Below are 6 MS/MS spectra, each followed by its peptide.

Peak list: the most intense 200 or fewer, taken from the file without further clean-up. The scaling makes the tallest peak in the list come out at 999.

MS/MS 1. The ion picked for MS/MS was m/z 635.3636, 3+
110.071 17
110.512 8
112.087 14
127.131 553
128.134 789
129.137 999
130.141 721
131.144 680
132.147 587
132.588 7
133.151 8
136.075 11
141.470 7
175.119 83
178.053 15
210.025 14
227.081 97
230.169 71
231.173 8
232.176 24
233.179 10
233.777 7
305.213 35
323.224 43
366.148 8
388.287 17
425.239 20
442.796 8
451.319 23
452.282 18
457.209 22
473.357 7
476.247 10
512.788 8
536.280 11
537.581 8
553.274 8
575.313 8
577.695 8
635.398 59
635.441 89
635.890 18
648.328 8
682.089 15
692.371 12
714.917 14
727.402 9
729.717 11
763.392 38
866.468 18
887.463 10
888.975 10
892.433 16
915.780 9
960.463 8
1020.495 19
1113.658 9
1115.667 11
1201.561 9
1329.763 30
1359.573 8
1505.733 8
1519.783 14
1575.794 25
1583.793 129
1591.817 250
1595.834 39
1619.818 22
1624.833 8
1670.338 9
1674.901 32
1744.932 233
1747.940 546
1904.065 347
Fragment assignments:
m/z 175.12: y(1) +R
m/z 476.25: y(4) +ATE
m/z 575.31: y(5) +V
m/z 763.39: y(7) +ST
m/z 892.43: y(8) +E
m/z 1020.50: y(9) +Q
m/z 452.28: b(1) +(+304.21)-F
m/z 442.80: b(2)^2+ +K(+304.21)
m/z 1329.76: b(6)
m/z 714.92: b(7)^2+ +V
m/z 1904.07: p
m/z 112.09: immonium R-NH3
m/z 305.21: cleaved tag
m/z 127.13: reporter ion
m/z 128.13: reporter ion
m/z 129.14: reporter ion
m/z 130.14: reporter ion
m/z 131.14: reporter ion
m/z 132.15: reporter ion
m/z 133.15: reporter ion
Peptide matches:
1. (+304.21)-FK(+304.21)QESTVATER | 90%
PTMs: a TMTpro tag on the N-terminus and a TMTpro tag on K2 | Formula: C71[13C]14H140N18[15N]4O26 | Calculated mass: 1903.0660 Da | Bonds covered: 7 of 10 | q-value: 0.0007 | From protein: Pinin (Pnn, D3ZAY8) | Protein positions: 156-166 | Protein's organism: Rattus norvegicus

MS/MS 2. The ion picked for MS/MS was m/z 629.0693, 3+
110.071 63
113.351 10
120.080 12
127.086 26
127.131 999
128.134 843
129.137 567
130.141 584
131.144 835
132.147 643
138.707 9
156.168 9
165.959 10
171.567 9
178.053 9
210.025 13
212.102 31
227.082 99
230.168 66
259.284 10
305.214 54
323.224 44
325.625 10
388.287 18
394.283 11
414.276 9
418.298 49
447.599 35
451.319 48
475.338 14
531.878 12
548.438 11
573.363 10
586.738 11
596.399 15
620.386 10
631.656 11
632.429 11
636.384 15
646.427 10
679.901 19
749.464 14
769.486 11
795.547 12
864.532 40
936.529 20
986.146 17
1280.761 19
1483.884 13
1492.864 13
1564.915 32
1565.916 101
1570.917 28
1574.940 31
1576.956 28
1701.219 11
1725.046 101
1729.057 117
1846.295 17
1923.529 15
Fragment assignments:
m/z 451.32: y(1) +K(+304.21)
m/z 936.53: y(5)
m/z 418.30: b(1) +(+304.21)-I
m/z 475.34: b(3)^2+ +K(+304.21)V
m/z 531.88: b(4)^2+ +L
m/z 596.40: b(5)^2+ +E
m/z 305.21: cleaved tag
m/z 127.13: reporter ion
m/z 128.13: reporter ion
m/z 129.14: reporter ion
m/z 130.14: reporter ion
m/z 131.14: reporter ion
m/z 132.15: reporter ion
Peptide matches:
1. (+304.21)-IK(+304.21)VLEQDK(+304.21) | 90%
PTMs: a TMTpro tag on the N-terminus, a TMTpro tag on K2 and a TMTpro tag on K8 | Formula: C67[13C]21H152N14[15N]6O23 | Calculated mass: 1884.1866 Da | Bonds covered: 5 of 7 | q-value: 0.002 | From protein: Desmoplakin (Dsp, F1LMV6) | Protein positions: 1826-1833 | Protein's organism: Rattus norvegicus

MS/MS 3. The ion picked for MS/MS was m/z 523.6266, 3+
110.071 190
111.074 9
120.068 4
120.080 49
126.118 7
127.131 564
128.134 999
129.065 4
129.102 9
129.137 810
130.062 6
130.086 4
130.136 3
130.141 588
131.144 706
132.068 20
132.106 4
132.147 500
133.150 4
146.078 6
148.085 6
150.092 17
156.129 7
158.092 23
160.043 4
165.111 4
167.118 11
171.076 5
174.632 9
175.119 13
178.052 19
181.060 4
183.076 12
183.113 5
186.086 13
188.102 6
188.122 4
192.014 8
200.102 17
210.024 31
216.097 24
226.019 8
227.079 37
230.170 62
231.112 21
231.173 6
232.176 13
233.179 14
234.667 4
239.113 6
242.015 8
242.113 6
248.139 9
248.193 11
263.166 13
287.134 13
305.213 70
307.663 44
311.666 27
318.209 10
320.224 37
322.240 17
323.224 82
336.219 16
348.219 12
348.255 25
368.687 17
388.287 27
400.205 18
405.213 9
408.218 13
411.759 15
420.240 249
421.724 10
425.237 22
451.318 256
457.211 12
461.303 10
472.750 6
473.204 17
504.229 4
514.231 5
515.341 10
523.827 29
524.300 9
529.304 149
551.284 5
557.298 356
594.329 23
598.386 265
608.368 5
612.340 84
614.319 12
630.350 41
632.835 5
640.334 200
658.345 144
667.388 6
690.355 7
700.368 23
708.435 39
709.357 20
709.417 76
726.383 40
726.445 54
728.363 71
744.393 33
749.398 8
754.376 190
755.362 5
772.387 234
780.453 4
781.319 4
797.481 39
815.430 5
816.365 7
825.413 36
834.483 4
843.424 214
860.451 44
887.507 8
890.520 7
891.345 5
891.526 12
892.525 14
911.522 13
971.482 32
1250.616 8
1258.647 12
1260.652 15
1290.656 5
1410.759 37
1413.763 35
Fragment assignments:
m/z 451.32: y(1) +K(+304.21)
m/z 598.39: y(2) +F
m/z 726.45: y(3) +Q
m/z 797.48: y(4) +A
m/z 911.52: y(5) +N
m/z 420.24: b(1) +(+304.21)-D
m/z 557.30: b(2) +H
m/z 658.35: b(3) +T
m/z 772.39: b(4) +N
m/z 843.42: b(5) +A
m/z 971.48: b(6) +Q
m/z 708.44: y(3)-H2O
m/z 709.42: y(3)-NH3
m/z 780.45: y(4)-NH3
m/z 640.33: b(3)-H2O
m/z 754.38: b(4)-H2O
m/z 755.36: b(4)-NH3
m/z 825.41: b(5)-H2O
m/z 529.30: a(2)
m/z 630.35: a(3)
m/z 744.39: a(4)
m/z 815.43: a(5)
m/z 158.09: int(NA-CO)
m/z 186.09: int(NA)
m/z 188.10: int(TN-CO)
m/z 200.10: int(AQ)
m/z 216.10: int(TN)
m/z 239.11: int(HT)
m/z 287.13: int(TNA)
m/z 110.07: immonium H
m/z 120.08: immonium F
m/z 305.21: cleaved tag
m/z 126.12: reporter ion
m/z 127.13: reporter ion
m/z 128.13: reporter ion
m/z 129.14: reporter ion
m/z 130.14: reporter ion
m/z 130.14: reporter ion
m/z 131.14: reporter ion
m/z 132.15: reporter ion
m/z 133.15: reporter ion
m/z 111.07: immonium H iso1
Peptide matches:
1. (+304.21)-DHTNAQFK(+304.21) | 99%
PTMs: a TMTpro tag on the N-terminus and a TMTpro tag on K8 | Formula: C57[13C]14H111N15[15N]4O20 | Calculated mass: 1567.8604 Da | Bonds covered: 7 of 7 | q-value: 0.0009

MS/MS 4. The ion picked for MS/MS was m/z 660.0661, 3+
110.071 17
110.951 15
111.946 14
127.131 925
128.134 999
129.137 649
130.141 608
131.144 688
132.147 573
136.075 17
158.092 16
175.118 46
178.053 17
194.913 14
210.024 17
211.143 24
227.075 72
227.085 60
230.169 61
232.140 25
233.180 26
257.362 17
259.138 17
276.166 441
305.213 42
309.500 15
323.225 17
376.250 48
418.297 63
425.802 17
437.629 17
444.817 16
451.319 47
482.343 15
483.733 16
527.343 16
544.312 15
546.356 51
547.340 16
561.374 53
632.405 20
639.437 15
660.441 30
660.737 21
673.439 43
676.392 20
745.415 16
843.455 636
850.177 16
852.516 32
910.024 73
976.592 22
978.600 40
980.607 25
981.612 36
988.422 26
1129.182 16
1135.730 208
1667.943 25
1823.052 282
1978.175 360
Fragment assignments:
m/z 175.12: y(1) +R
m/z 276.17: y(2) +T
m/z 843.46: y(7)
m/z 418.30: b(1) +(+304.21)-I
m/z 425.80: b(2)^2+ +K(+304.21)
m/z 482.34: b(3)^2+ +I
m/z 1135.73: b(5) +GD
m/z 673.44: b(7)^2+ +PL
m/z 158.09: y(1)-NH3
m/z 259.14: y(2)-NH3
m/z 1978.18: p
m/z 211.14: int(PL)
m/z 305.21: cleaved tag
m/z 127.13: reporter ion
m/z 128.13: reporter ion
m/z 129.14: reporter ion
m/z 130.14: reporter ion
m/z 131.14: reporter ion
m/z 132.15: reporter ion
Peptide matches:
1. (+304.21)-IK(+304.21)IGDPLLEDTR | 99%
PTMs: a TMTpro tag on the N-terminus and a TMTpro tag on K2 | Formula: C76[13C]14H154N18[15N]4O26 | Calculated mass: 1977.1756 Da | Bonds covered: 7 of 11 | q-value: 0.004 | From protein: 4-trimethylaminobutyraldehyde dehydrogenase (Aldh9a1, Q9JLJ3) | Protein positions: 315-326 | Protein's organism: Rattus norvegicus

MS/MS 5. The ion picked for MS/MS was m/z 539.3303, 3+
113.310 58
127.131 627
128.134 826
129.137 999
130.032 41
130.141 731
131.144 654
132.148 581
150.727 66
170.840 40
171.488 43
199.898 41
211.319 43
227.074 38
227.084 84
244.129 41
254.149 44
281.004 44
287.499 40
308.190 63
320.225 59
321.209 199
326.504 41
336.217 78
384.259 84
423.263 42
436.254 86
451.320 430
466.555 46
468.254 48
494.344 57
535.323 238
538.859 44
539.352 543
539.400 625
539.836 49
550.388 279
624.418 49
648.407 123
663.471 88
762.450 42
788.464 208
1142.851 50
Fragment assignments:
m/z 451.32: y(1) +K(+304.21)
m/z 550.39: y(2) +V
m/z 663.47: y(3) +L
m/z 436.25: b(1) +(+304.21)-M
m/z 535.32: b(2) +V
m/z 648.41: b(3) +I
m/z 788.46: b(5)-H2O
m/z 127.13: reporter ion
m/z 128.13: reporter ion
m/z 129.14: reporter ion
m/z 130.14: reporter ion
m/z 131.14: reporter ion
m/z 132.15: reporter ion
Peptide matches:
1. (+304.21)-MVIGTM(+15.99)LVK(+304.21) | 99%
PTMs: a TMTpro tag on the N-terminus, oxidation on M6 and a TMTpro tag on K9 | Formula: C60[13C]14H132N12[15N]4O18S2 | Calculated mass: 1614.9698 Da | Bonds covered: 6 of 8 | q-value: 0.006

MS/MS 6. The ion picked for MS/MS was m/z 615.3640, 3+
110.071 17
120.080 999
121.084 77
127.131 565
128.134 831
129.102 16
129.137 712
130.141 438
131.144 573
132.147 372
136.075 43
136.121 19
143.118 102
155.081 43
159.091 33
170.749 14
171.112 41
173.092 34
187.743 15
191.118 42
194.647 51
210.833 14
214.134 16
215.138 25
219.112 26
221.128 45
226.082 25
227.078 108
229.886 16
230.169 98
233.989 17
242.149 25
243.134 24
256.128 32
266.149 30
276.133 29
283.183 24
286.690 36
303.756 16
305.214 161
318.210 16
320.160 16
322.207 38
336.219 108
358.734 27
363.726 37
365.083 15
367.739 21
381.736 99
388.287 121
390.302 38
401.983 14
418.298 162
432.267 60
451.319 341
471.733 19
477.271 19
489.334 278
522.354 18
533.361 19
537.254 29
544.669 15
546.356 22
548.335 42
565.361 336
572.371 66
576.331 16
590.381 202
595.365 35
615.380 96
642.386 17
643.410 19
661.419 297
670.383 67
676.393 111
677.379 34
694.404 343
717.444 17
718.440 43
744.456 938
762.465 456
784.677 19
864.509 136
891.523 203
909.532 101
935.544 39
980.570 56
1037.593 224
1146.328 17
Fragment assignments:
m/z 451.32: y(1) +K(+304.21)
m/z 565.36: y(2) +N
m/z 283.18: y(2)^2+
m/z 694.40: y(3) +E
m/z 864.51: y(5) +GI
m/z 935.54: y(6) +A
m/z 418.30: b(1) +(+304.21)-L
m/z 489.33: b(2) +A
m/z 590.38: b(3) +T
m/z 661.42: b(4) +A
m/z 762.47: b(5) +T
m/z 909.53: b(6) +F
m/z 980.57: b(7) +A
m/z 1037.59: b(8) +G
m/z 548.34: y(2)-NH3
m/z 676.39: y(3)-H2O
m/z 677.38: y(3)-NH3
m/z 572.37: b(3)-H2O
m/z 643.41: b(4)-H2O
m/z 744.46: b(5)-H2O
m/z 891.52: b(6)-H2O
m/z 390.30: a(1)
m/z 143.12: int(GI-CO)
m/z 155.08: int(AT-H2O)
m/z 171.11: int(GI)
m/z 173.09: int(AT)
m/z 191.12: int(FA-CO)
m/z 215.14: int(IE-CO)
m/z 219.11: int(FA)
m/z 242.15: int(AGI)
m/z 243.13: int(IE)
m/z 276.13: int(FAG)
m/z 320.16: int(ATF)
m/z 120.08: immonium F
m/z 305.21: cleaved tag
m/z 127.13: reporter ion
m/z 128.13: reporter ion
m/z 129.14: reporter ion
m/z 130.14: reporter ion
m/z 131.14: reporter ion
m/z 132.15: reporter ion
m/z 121.08: immonium F iso1
Peptide matches:
1. (+304.21)-LATATFAGIENK(+304.21) | 99%
PTMs: a TMTpro tag on the N-terminus and a TMTpro tag on K12 | Formula: C71[13C]14H140N16[15N]4O24 | Calculated mass: 1843.0700 Da | Bonds covered: 11 of 11 | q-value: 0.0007 | From protein: Electrogenic aspartate/glutamate antiporter SLC25A12, mitochondrial (Slc25a12, F1LX07) | Protein positions: 640-651 | Protein's organism: Rattus norvegicus

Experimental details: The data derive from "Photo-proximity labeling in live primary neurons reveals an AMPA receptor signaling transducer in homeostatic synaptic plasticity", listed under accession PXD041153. Sampled organism(s): Rattus norvegicus. Antibody-directed photo-proximity biotinylation in live neurons, streptavidin enrichment, digestion, TMT labelling and fractionation; nanoLC C18 120 min gradient on Orbitrap Exploris 480 with FAIMS (-50/-57/-64 V), positive DDA, HCD. enzyme=trypsin. For these measurements the instrument was Orbitrap Exploris 480. Fragments with a clear isotope pattern were recalculated as singly charged ions.